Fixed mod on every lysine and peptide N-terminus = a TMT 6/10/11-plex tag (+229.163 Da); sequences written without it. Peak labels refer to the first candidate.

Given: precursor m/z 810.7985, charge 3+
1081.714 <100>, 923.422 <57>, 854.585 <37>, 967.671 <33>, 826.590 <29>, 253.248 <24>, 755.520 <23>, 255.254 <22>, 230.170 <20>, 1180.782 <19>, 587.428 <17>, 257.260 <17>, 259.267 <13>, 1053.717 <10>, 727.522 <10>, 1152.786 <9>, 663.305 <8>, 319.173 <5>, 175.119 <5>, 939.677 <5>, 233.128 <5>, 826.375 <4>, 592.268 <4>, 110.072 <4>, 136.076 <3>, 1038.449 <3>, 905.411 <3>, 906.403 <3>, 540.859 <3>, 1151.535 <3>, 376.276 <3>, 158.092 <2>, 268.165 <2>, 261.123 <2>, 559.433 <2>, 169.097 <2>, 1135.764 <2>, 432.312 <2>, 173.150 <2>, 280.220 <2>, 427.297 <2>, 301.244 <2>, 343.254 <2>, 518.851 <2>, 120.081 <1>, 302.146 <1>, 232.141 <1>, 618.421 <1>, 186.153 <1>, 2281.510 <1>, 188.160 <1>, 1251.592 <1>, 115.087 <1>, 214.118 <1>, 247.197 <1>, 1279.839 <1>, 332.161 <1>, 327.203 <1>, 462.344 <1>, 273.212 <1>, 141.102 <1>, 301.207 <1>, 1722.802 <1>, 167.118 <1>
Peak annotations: 175.119: y1 | 232.141: y2 | 319.173: y3 | 592.268: y6 | 663.305: y7 | 332.161: y7 2+ | 826.375: y8 | 923.422: y9 | 1038.449: y10 | 1151.535: y11 | 587.428: b1 | 755.520: b3 | 854.585: b4 | 967.671: b5 | 1081.714: b6 | 1180.782: b7 | 1279.839: b8 | 158.092: y1-NH3 | 302.146: y3-NH3 | 905.411: y9-H2O | 906.403: y9-NH3 | 559.433: a1 | 727.522: a3 | 826.590: a4 | 939.677: a5 | 1053.717: a6 | 1152.786: a7 | 141.102: PA-CO internal | 169.097: PA internal | 214.118: NV internal | 233.128: PY-CO internal | 261.123: PY internal | 268.165: PAV internal | 327.203: VIN internal | 136.076: immonium Y | 230.170: whole tag
Match: KPAVINVVIDPYAGSESGR
ID confidence: 0.99
Formula: C103[13C]8H182N26[15N]2O32
Mass error: +2.2 ppm
Bonds covered: 15 of 18
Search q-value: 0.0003
Source protein: 2-hydroxyacyl-CoA lyase (KIW84_011343, A0A9D5BAV7)
Protein positions: 548-566
Measured neutral mass: 2429.374 Da

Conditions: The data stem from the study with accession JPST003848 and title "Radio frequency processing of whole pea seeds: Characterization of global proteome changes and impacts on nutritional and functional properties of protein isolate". Source species: Lathyrus oleraceus subsp. oleraceus. Digestion: trypsin. MS/MS acquired on Q Exactive.